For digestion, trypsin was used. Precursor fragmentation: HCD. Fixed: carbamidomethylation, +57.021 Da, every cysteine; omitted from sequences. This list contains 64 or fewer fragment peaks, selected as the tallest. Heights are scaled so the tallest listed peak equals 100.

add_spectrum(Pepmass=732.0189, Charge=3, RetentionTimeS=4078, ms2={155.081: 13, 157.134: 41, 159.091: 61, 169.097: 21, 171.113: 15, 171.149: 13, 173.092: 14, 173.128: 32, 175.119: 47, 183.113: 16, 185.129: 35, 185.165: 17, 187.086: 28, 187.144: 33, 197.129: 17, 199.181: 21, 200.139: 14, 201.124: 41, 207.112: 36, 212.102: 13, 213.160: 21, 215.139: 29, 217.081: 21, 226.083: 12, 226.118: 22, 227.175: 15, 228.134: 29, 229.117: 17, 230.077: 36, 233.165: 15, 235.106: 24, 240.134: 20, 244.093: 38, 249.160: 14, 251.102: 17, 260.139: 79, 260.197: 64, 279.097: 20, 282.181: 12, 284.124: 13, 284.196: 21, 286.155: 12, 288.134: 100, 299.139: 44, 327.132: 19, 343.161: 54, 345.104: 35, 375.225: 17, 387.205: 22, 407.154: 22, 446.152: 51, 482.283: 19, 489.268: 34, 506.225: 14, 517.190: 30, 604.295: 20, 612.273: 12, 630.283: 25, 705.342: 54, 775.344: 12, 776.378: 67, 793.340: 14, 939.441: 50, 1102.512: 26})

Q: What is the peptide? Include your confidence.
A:
#1 TWVQDYVSLYYATDNDIK (confidence 99%)

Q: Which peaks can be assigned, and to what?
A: 288.134 b_2+; 260.139 a_2+; 776.378 y_7+; 260.197 y_2+; 159.091 imm. W; 705.342 y_6+; 343.161 int. VQD; 446.152 int. TDND; 939.441 y_8+; 345.104 int. DND; 489.268 y_4+; 1102.512 y_9+; 630.283 b_5+; 407.154 int. QDY; 387.205 b_3+; 604.295 y_5+; 375.225 y_3+; 506.225 int. VQDY; 612.273 b_5-H2O+; 775.344 b_6-H2O+